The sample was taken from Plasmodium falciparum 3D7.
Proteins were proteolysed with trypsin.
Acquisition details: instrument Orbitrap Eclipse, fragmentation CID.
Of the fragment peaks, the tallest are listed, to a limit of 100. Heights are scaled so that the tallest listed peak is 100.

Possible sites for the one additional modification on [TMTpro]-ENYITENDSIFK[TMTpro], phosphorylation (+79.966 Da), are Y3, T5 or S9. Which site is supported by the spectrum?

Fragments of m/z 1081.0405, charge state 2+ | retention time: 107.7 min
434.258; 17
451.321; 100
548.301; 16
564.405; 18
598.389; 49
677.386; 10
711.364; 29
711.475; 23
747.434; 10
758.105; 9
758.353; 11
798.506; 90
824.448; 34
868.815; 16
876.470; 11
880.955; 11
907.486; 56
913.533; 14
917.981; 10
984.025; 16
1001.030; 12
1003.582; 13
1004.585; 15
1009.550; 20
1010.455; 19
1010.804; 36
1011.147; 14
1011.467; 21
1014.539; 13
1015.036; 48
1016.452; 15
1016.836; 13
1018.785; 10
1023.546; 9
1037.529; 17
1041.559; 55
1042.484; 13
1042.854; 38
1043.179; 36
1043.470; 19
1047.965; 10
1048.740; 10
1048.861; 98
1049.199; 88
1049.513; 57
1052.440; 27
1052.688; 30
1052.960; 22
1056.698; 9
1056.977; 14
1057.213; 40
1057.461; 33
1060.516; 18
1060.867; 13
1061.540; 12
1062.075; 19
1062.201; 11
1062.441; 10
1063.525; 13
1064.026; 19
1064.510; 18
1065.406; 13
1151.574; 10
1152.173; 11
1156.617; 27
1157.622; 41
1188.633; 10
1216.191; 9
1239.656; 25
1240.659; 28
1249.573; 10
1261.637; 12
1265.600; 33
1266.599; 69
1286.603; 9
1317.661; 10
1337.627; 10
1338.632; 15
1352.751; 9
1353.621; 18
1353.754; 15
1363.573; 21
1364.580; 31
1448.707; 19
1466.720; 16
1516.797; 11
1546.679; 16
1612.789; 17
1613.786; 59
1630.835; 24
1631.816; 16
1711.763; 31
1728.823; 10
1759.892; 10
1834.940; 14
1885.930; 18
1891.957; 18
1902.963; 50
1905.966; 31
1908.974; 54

The fragment evidence, b3 at 711.364, b4 at 824.448 and y8 at 1337.627, agrees with T5 but not with Y3. Placement on T5 fits y4 at 798.506, y7 at 1156.617 and b8 at 1363.573; placement on S9 does not. The site is T5, and the peptide is written [TMTpro]-ENYIT[Phospho]ENDSIFK[TMTpro].

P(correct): 99%
Peak labels: 451.321 = y1, 798.506 = y4, 1613.786 = y10, 907.486 = b5-H3PO4, 598.389 = y2, 824.448 = b4, 1265.600 = b8-H3PO4, 1364.580 = b8 13C, 711.364 = b3, 1240.659 = y8-H3PO4 13C, 1156.617 = y7, 1239.656 = y8-H3PO4, 711.475 = y3, 1363.573 = b8, 434.258 = b1, 1612.789 = b11-H3PO4, 1546.679 = b10-NH3, 548.301 = b2, 1353.754 = y9-H3PO4 13C, 1338.632 = y8 13C, 913.533 = y5, 1337.627 = y8, 1352.751 = y9-H3PO4